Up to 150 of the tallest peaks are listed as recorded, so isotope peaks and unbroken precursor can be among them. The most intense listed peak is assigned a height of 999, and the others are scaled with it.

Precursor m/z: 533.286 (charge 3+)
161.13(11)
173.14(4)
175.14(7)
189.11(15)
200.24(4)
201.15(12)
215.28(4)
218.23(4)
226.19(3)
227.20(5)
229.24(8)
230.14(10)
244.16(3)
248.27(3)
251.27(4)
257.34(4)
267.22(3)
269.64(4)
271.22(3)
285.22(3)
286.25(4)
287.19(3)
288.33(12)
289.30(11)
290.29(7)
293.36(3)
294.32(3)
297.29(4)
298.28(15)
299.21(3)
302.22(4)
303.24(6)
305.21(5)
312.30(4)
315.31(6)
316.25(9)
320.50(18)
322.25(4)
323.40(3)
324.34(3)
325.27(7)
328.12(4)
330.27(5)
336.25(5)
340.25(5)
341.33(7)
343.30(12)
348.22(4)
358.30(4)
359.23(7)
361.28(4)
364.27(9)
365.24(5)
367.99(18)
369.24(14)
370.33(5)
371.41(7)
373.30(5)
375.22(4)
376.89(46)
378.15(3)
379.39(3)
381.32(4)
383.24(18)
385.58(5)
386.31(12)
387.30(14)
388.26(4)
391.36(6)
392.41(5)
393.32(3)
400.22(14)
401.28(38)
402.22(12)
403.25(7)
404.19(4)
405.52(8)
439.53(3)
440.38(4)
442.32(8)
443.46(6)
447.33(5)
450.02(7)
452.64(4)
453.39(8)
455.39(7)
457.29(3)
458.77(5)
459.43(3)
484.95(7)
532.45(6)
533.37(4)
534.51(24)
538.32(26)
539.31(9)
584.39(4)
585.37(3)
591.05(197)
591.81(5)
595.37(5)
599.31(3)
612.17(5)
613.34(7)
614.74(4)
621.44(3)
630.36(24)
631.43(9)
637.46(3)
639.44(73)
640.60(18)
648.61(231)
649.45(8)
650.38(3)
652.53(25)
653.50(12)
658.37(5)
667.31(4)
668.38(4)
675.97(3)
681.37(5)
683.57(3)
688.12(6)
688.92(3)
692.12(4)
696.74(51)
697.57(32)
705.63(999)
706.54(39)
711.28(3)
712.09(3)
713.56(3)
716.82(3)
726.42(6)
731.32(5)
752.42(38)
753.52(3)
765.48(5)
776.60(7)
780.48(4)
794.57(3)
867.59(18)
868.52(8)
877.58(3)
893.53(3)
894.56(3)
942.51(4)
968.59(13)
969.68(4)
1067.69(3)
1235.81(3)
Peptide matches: {"GMNDLVTDITHLIR": "99%"}
PTMs: none; Elemental formula: C68H116N20O22S; Monoisotopic mass: 1596.8294 Da; Share of listed intensity explained: 65%; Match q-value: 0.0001; Residues whose order the peaks leave open: G1-M2, L5-V6, T7-D8, L12-R14
What each peak is: y6^2+ at 376.89, y3 at 401.28, y3 isotope at 402.22, y4 at 538.32, y4 isotope at 539.31, y10^2+ at 591.05, b6 at 630.36, b6 isotope at 631.43, y5 at 639.44, y5 isotope at 640.60, y11^2+ at 648.61, y12^2+ at 705.63, y6 at 752.42, y6 isotope at 753.52

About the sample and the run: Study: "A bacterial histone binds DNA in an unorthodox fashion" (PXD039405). Conditions of this sample: organism: Bdellovibrio bacteriovorus; material: cells; extract: sucrose gradient top fraction (soluble cytosolic proteins); method: LTQ Orbitrap Velos, CID, 120 min stepped gradient. Enzyme used for proteolysis: trypsin. Fragment ions were generated by CID. Fragment masses are of low resolution, good to about 0.5 m/z.